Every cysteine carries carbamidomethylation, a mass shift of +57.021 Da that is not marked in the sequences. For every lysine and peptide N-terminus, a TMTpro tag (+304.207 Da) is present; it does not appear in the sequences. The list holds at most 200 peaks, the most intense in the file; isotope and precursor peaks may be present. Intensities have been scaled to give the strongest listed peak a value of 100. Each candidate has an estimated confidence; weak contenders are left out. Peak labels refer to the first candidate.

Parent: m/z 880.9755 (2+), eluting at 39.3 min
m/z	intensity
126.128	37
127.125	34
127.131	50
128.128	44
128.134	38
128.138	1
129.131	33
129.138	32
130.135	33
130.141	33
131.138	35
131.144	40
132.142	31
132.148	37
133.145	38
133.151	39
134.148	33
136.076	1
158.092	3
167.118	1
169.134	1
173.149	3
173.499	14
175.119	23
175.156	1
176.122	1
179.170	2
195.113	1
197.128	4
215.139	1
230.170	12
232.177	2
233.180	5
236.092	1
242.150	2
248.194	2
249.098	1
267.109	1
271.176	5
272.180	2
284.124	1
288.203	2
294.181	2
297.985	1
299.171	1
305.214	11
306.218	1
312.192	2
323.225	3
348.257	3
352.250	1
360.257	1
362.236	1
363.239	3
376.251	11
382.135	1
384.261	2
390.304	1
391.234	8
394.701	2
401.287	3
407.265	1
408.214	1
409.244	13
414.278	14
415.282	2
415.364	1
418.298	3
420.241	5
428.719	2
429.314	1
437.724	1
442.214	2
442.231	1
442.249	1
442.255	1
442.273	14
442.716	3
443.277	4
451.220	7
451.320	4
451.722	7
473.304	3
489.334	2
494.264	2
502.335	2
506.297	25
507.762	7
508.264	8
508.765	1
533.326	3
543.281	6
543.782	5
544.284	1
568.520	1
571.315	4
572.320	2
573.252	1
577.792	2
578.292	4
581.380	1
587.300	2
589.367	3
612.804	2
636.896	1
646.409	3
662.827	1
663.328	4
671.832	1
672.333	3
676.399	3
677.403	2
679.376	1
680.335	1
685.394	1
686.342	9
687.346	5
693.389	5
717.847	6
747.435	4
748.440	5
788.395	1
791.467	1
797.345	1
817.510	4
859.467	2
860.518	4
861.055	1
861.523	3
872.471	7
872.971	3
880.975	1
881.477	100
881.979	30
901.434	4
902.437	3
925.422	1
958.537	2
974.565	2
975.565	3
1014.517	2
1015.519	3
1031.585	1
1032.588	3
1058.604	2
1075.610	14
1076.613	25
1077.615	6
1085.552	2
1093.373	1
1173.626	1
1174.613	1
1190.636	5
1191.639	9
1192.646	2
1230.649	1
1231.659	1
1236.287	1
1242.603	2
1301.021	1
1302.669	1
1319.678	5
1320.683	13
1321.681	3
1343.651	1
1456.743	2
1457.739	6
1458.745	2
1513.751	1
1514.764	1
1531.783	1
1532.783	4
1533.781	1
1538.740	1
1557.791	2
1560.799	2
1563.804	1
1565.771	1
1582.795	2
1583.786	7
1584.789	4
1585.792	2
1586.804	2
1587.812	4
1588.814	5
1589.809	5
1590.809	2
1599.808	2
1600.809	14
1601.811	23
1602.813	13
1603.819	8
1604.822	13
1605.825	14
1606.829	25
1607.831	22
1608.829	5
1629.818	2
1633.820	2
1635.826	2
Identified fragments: 126.128 -> tag reporter | 127.125 -> tag reporter | 127.131 -> tag reporter | 128.128 -> tag reporter | 128.134 -> tag reporter | 128.138 -> tag reporter | 129.131 -> tag reporter | 129.138 -> tag reporter | 130.135 -> tag reporter | 130.141 -> tag reporter | 131.138 -> tag reporter | 131.144 -> tag reporter | 132.142 -> tag reporter | 132.148 -> tag reporter | 133.145 -> tag reporter | 133.151 -> tag reporter | 134.148 -> tag reporter | 158.092 -> y1-NH3 | 175.119 -> y1 | 176.122 -> y1 M+1 | 271.176 -> y2-NH3 | 272.180 -> y2-NH3 M+1 | 288.203 -> y2 | 299.171 -> int. NLA | 305.214 -> cleaved tag | 306.218 -> cleaved tag M+1 | 384.261 -> y3-NH3 | 401.287 -> y3 | 414.278 -> a1 | 415.282 -> a1 M+1 | 442.273 -> b1 | 443.277 -> b1 M+1 | 502.335 -> y4 | 507.762 -> b6++ | 508.264 -> b6++ M+1 | 508.765 -> b6++ M+2 | 543.281 -> b7++ | 543.782 -> b7++ M+1 | 544.284 -> b7++ M+2 | 571.315 -> b2 | 572.320 -> b2 M+1 | 577.792 -> b8-H2O++ | 589.367 -> y5 | 671.832 -> b10-H2O++ | 676.399 -> y6 | 677.403 -> y6 M+1 | 686.342 -> b3 | 687.346 -> b3 M+1 | 747.435 -> y7 | 860.518 -> y8 | 861.523 -> y8 M+1 | 872.471 -> precursor-NH3++ | 872.971 -> precursor-NH3++ M+1 | 880.975 -> precursor++ | 901.434 -> b5 | 902.437 -> b5 M+1 | 974.565 -> y9 | 1014.517 -> b6 | 1075.610 -> y10 | 1085.552 -> b7 | 1190.636 -> y11 | 1242.603 -> b9-NH3 | 1319.678 -> y12 | 1343.651 -> b10-NH3
What it could be: {"HEDTNLASSTLLR": "80%", "HEDTNLASSTILR": "15%"}
I/L variants: identical fragment masses.

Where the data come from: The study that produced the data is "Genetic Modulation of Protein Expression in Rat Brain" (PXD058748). Biological source: Rattus norvegicus. For digestion, trypsin was used. Instrument and fragmentation method: Orbitrap Fusion, HCD.